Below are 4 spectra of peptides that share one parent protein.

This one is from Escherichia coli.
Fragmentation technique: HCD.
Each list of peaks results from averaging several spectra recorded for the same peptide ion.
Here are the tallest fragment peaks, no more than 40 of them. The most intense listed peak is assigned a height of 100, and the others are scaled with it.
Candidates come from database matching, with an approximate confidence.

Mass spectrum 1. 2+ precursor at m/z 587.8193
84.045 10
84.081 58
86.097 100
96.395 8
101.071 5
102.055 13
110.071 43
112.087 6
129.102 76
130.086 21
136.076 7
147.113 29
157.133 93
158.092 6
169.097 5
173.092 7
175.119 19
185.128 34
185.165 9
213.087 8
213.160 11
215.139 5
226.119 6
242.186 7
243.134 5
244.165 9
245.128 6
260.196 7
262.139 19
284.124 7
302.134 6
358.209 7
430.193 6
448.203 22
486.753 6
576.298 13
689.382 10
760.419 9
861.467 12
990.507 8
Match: ALETALKGEDK (confidence 99%)
Assignments:
84.045 10 imm. E-H2O
84.081 58 imm. K-NH3
86.097 100 imm. L/I
96.395 8 unassigned
101.071 5 unassigned
102.055 13 imm. E
110.071 43 unassigned
112.087 6 unassigned
129.102 76 y_1-H2O
130.086 21 y_1-NH3
136.076 7 unassigned
147.113 29 y_1
157.133 93 a_2
158.092 6 unassigned
169.097 5 unassigned
173.092 7 TA internal
175.119 19 unassigned
185.128 34 b_2
185.165 9 unassigned
213.087 8 unassigned
213.160 11 unassigned
215.139 5 LE-CO internal
226.119 6 unassigned
242.186 7 LK internal
243.134 5 LE internal
244.165 9 unassigned
245.128 6 unassigned
260.196 7 unassigned
262.139 19 y_2
284.124 7 ETA-H2O internal
302.134 6 ETA internal
358.209 7 unassigned
430.193 6 y_4-H2O
448.203 22 y_4
486.753 6 y_9-H2O^2
576.298 13 y_5
689.382 10 y_6
760.419 9 y_7
861.467 12 y_8
990.507 8 y_9

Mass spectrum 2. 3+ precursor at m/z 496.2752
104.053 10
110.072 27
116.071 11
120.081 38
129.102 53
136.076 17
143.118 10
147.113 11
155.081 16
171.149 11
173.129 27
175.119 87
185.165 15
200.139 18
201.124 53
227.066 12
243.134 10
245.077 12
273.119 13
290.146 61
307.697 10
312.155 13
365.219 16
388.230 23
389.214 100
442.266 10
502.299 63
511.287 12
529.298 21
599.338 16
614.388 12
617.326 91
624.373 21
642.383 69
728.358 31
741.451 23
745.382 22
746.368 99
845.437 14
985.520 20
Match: AKLESLVEDLVN(+0.98)R (confidence 99%)
Assignments:
104.053 10 unassigned
110.072 27 unassigned
116.071 11 unassigned
120.081 38 unassigned
129.102 53 unassigned
136.076 17 unassigned
143.118 10 unassigned
147.113 11 unassigned
155.081 16 unassigned
171.149 11 unassigned
173.129 27 SL-CO internal
175.119 87 y_1
185.165 15 unassigned
200.139 18 b_2
201.124 53 SL internal
227.066 12 ED-H2O internal
243.134 10 LE internal
245.077 12 ED internal
273.119 13 y_2-NH3
290.146 61 y_2
307.697 10 unassigned
312.155 13 unassigned
365.219 16 unassigned
388.230 23 unassigned
389.214 100 y_3
442.266 10 b_4
502.299 63 y_4
511.287 12 b_5-H2O
529.298 21 b_5
599.338 16 b_11^2
614.388 12 a_6
617.326 91 y_5
624.373 21 b_6-H2O
642.383 69 b_6
728.358 31 y_6-H2O
741.451 23 b_7
745.382 22 unassigned
746.368 99 y_6
845.437 14 y_7
985.520 20 b_9

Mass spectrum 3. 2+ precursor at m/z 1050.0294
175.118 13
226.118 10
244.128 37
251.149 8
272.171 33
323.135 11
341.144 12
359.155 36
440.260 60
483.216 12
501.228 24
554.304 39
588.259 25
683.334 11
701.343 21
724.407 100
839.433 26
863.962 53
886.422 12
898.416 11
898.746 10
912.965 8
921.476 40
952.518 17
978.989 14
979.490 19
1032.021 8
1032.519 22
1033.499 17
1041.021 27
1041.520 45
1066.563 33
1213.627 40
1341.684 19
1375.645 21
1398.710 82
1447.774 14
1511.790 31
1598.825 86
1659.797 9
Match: AADN(+0.98)KSLGQFNLDGINPAPR (confidence 99%)
Assignments:
175.118 13 y_1
226.118 10 unassigned
244.128 37 N(+0.98)K internal
251.149 8 unassigned
272.171 33 y_2
323.135 11 unassigned
341.144 12 unassigned
359.155 36 DN(+0.98)K internal
440.260 60 y_4
483.216 12 b_5-H2O
501.228 24 b_5
554.304 39 y_5
588.259 25 b_6
683.334 11 b_7-H2O
701.343 21 b_7
724.407 100 y_7
839.433 26 y_8
863.962 53 y_16^2
886.422 12 b_9
898.416 11 unassigned
898.746 10 unassigned
912.965 8 y_17-NH3^2
921.476 40 y_17^2
952.518 17 y_9
978.989 14 y_18^2
979.490 19 y_18^2 iso1
1032.021 8 unassigned
1032.519 22 unassigned
1033.499 17 b_10
1041.021 27 prec-H2O^2
1041.520 45 prec-NH3^2
1066.563 33 y_10
1213.627 40 y_11
1341.684 19 y_12
1375.645 21 b_13
1398.710 82 y_13
1447.774 14 unassigned
1511.790 31 y_14
1598.825 86 y_15
1659.797 9 b_16

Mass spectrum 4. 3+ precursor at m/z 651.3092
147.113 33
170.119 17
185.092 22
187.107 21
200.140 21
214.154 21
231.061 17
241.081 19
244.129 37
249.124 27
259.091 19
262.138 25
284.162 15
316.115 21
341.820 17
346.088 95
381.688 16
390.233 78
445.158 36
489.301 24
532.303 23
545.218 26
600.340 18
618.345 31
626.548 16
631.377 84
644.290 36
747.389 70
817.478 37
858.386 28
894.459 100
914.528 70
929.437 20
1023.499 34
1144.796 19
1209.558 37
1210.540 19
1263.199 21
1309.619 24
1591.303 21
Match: AKDDDVVDAEFEEVKDK (confidence 99%)
Assignments:
147.113 33 y_1
170.119 17 unassigned
185.092 22 unassigned
187.107 21 y_3-NH3^2
200.140 21 b_2
214.154 21 unassigned
231.061 17 DD internal
241.081 19 EE-H2O internal
244.129 37 y_2-H2O
249.124 27 unassigned
259.091 19 EE internal
262.138 25 y_2
284.162 15 unassigned
316.115 21 DAE internal
341.820 17 unassigned
346.088 95 DDD internal
381.688 16 unassigned
390.233 78 y_3
445.158 36 DDDV internal
489.301 24 y_4
532.303 23 unassigned
545.218 26 b_5
600.340 18 y_5-H2O
618.345 31 y_5
626.548 16 unassigned
631.377 84 unassigned
644.290 36 b_6
747.389 70 y_6
817.478 37 unassigned
858.386 28 b_8
894.459 100 y_7
914.528 70 unassigned
929.437 20 b_9
1023.499 34 y_8
1144.796 19 unassigned
1209.558 37 y_10
1210.540 19 unassigned
1263.199 21 unassigned
1309.619 24 unassigned
1591.303 21 unassigned

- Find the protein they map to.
  Chaperone protein DnaK (dnaK, P0A6Y8).

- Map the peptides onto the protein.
  AKLESLVEDLVNR (303-315), AADNKSLGQFNLDGINPAPR (448-467), ALETALKGEDK (571-581), AKDDDVVDAEFEEVKDK (621-637).

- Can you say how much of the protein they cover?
  They cover 61 of 638 residues (10%).